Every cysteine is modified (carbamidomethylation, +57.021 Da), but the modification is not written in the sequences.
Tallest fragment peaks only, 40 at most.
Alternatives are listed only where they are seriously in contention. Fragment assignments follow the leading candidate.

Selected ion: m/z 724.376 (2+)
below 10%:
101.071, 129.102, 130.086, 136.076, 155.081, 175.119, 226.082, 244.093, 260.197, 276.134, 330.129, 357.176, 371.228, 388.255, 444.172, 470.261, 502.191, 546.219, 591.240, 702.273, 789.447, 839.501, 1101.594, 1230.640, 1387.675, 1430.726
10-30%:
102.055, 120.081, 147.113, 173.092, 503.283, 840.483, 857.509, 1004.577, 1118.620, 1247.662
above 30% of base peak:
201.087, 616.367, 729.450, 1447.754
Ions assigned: 101.071: imm(Q); 102.055: imm(E); 120.081: imm(F); 129.102: y1-H2O; 130.086: y1-NH3; 147.113: y1; 173.092: a2; 201.087: b2; 226.082: int(EN-H2O); 244.093: int(EN); 260.197: y2; 276.134: int(FQ); 330.129: b3; 357.176: int(LDQ); 371.228: y3-NH3; 388.255: y3; 444.172: b4; 470.261: int(QILD); 503.283: y4; 591.240: b5; 616.367: y5; 702.273: b6-NH3; 729.450: y6; 839.501: y7-H2O; 840.483: y7-NH3; 857.509: y7; 1004.577: y8; 1101.594: y9-NH3; 1118.620: y9; 1230.640: y10-NH3; 1247.662: y10
Proposed peptides:
1. AEENFQILDQLK	high
Theoretical neutral mass: 1446.7355 Da

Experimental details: Sample organism: Nicotiana benthamiana. Experimental condition: material: leaf nuclear fractions and isolated Cajal bodies; extract: fluorescence-activated sorted nuclei and particles, crosslink reversed; method: label-free, Orbitrap Exploris 480, top20 HCD; pooled peak list. Proteins were proteolysed with trypsin. Fragment peaks have been charge-reduced to 1+ wherever their charge could be determined.